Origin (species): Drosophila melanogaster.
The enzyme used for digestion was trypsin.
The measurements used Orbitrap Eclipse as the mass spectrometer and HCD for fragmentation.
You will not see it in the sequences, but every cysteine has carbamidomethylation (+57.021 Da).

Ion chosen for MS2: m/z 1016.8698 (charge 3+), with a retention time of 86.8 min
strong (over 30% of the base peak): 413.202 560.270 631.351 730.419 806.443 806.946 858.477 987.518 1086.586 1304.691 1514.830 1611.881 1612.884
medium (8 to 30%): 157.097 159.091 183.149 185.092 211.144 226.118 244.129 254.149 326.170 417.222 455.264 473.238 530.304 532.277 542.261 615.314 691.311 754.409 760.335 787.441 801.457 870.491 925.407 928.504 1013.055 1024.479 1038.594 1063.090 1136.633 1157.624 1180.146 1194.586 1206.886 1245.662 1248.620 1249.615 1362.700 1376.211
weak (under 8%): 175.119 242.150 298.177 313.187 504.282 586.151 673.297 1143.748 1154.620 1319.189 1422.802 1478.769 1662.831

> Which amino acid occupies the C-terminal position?
R (arginine).

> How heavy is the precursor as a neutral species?
3047.588 Da, obtained as 3 × (m/z − 1.00728).

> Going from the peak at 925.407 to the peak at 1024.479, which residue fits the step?
Spacing 99.072 -> valine (V), residue mass 99.068.

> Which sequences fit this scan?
{"SPLDFMSFVGLDKPPIFAVEGAVTLQNR": 0.99}

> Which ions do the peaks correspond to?
157.10 = a2, 175.12 = y1, 183.15 = internal-PL-CO, 185.09 = b2, 211.14 = internal-PL, 242.15 = internal-LQ, 244.13 = internal-DK, 298.18 = b3, 326.17 = internal-PLD, 413.20 = b4, 417.22 = y3, 455.26 = internal-PPIF, 473.24 = internal-PLDF, 530.30 = y4, 532.28 = a5, 542.26 = b5-H2O, 560.27 = b5, 631.35 = y5, 673.30 = b6-H2O, 691.31 = b6, 730.42 = y6, 760.34 = b7-H2O, 801.46 = y7, 806.44 = y15++, 806.95 = y15++ isotope, 858.48 = y8, 870.49 = y16++, 925.41 = b8, 987.52 = y9, 1013.06 = y19++, 1024.48 = b9, 1086.59 = y10, 1157.62 = y11, 1194.59 = b11, 1304.69 = y12, 1376.21 = y25++, 1514.83 = y14, 1611.88 = y15, 1612.88 = y15 isotope

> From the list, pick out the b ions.
b2, b3, b4, b5, b6, b8, b9 and b11.